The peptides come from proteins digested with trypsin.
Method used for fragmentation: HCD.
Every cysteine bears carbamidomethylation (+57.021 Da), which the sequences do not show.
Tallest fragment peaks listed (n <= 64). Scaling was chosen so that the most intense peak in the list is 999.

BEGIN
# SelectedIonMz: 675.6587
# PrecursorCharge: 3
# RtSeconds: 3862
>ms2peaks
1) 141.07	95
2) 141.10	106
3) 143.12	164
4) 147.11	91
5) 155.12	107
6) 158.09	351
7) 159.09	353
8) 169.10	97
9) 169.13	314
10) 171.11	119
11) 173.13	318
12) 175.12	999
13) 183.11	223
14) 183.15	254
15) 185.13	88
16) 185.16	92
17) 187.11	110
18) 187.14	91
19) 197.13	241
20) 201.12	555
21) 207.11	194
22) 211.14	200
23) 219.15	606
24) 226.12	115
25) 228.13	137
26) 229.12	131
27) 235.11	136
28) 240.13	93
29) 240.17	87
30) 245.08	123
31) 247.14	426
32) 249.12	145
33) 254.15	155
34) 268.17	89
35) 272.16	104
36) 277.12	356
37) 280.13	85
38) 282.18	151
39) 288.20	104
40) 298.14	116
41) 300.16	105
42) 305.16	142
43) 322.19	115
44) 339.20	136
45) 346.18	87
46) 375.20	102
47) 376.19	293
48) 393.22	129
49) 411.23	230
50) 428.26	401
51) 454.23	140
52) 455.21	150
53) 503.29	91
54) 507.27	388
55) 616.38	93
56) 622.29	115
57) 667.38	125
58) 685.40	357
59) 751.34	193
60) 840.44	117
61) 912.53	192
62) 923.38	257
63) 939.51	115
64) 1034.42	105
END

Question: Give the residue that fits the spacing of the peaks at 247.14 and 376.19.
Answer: The distance between the peaks is 129.05, which fits the residue mass of glutamate (E), 129.04.

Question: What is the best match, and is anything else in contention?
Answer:
1. VFEVSLADLQGDEDNAFR: 99%

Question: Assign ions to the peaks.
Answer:
- y1, 175.12
- y2, 322.19
- y3, 393.22
- y4, 507.27
- y5, 622.29
- y6, 751.34
- y8, 923.38
- b2, 247.14
- b3, 376.19
- y1-NH3, 158.09
- y2-NH3, 305.16
- y9-NH3, 1034.42
- a2, 219.15
- int LAD, 300.16

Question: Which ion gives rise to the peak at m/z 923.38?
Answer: m/z 923.38, ion y8, the last 8 residues (GDEDNAFR), charge 1+.

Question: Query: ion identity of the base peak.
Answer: The annotation at m/z 175.12 is y1, which stands for the last residue (R), charge 1+.

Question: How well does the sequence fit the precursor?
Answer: Theoretical m/z 675.6568; mass error +2.7 ppm.